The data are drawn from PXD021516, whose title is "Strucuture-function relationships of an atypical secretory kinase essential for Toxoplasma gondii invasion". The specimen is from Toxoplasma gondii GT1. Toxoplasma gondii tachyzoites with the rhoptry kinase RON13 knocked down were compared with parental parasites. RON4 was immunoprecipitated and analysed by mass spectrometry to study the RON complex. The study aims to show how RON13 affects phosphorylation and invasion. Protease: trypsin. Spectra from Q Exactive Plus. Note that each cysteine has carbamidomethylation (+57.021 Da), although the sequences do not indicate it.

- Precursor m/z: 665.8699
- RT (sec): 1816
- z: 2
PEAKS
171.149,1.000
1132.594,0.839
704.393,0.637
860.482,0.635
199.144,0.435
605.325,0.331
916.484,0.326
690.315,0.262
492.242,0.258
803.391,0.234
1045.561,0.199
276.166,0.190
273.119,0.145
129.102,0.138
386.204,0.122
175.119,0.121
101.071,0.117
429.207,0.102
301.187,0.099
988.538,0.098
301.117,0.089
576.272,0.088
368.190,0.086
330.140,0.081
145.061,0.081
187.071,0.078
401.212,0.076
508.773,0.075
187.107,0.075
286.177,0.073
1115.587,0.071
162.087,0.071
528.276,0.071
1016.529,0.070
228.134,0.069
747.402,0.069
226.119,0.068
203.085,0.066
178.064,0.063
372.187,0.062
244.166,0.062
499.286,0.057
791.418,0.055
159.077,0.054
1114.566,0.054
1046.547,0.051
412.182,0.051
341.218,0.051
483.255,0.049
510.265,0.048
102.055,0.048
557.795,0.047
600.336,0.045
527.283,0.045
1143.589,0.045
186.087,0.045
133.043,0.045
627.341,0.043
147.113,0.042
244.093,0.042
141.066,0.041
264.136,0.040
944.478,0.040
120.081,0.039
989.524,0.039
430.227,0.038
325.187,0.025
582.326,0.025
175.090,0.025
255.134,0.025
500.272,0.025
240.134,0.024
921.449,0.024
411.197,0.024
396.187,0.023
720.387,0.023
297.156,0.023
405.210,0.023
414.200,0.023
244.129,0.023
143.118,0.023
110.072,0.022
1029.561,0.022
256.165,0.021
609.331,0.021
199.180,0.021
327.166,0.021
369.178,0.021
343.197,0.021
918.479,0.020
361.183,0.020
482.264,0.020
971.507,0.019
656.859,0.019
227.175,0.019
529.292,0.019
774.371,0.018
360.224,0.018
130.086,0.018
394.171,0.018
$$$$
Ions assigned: y1 +R at 175.119 | y2 +T at 276.166 | y3 +E at 405.210 | y4 +S at 492.242 | y5 +L at 605.325 | y6 +V at 704.393 | y8 +GV at 860.482 | y9 +Q at 988.538 | y10 +G at 1045.561 | y11 +S at 1132.594 | b2 +VV at 199.144 | b3 +S at 286.177 | b4 +G at 343.197 | b6 +QG at 528.276 | b7 +V at 627.341 | y9-NH3 at 971.507 | y11-H2O^2 at 557.795 | b4-H2O at 325.187 | b6-H2O at 510.265 | b7-H2O at 609.331 | a2 at 171.149 | parent-H2O^2 at 656.859 | internal SG at 145.061 | internal GQ at 186.087 | internal VS at 187.107 | internal VSG-H2O at 226.119 | internal VSG at 244.129 | internal GVV at 256.165 | internal SGQ at 273.119 | internal SGQG at 330.140 | internal VSGQ at 372.187 | imm Q at 101.071 | imm E at 102.055
Rank 1: VVSGQGVVLSETR (high)
PTMs: none
Bond coverage: 11 of 12
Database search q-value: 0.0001
Protein match: protein-serine/threonine phosphatase (TGGT1_270320, A0A125YP66)
Precursor neutral mass: 1329.725 Da
Order not shown by the fragments: none